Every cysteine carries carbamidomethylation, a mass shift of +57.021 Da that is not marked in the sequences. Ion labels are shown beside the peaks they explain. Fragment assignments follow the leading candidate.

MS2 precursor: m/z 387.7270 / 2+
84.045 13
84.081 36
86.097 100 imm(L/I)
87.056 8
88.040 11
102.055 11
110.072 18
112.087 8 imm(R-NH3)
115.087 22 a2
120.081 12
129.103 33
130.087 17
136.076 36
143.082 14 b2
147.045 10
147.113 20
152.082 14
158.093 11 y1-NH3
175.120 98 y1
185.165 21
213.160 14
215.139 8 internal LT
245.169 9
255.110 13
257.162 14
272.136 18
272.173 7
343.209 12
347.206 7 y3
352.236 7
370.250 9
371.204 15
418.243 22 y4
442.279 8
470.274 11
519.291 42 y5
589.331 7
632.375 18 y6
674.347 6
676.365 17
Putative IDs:
1. AALTAATR (confidence 0.99)
Modified residues: none
Molecular formula: C32H59N11O11
Monoisotopic mass: 773.4396 Da
Mass error: -0.1 ppm
Matched intensity: 45%
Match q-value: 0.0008
Protein match: GB1/RHD3-type G domain-containing protein (A0A8R2HST4)
Protein's organism: Bombyx mori
Order not fixed by the main ion series: A6-T7

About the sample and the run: Source organism: Bombyx mori. Recorded for this sample: material: whole animal; time: pupa, day 3 post-pupation; stage: pupa. The peptides come from proteins digested with trypsin. Spectra were recorded on Orbitrap Exploris 480 using HCD fragmentation.